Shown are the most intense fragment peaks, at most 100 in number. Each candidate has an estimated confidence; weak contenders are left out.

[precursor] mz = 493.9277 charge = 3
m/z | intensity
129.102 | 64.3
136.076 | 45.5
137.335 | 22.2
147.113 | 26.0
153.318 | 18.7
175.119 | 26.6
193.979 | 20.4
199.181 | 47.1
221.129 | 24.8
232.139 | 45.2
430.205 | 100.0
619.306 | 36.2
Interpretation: SSELSGNAIVDFIK
Conf.: weak
Measured neutral mass: 1478.761 Da
Peaks accounted for: 147.113 is y1, 129.102 is y1-H2O

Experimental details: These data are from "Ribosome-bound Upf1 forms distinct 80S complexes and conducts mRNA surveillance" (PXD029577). In terms of species, the sample is from Saccharomyces cerevisiae. Sample conditions: method: Orbitrap Fusion Lumos, C-terminal FLAG tag dataset. Protein cleavage by trypsin.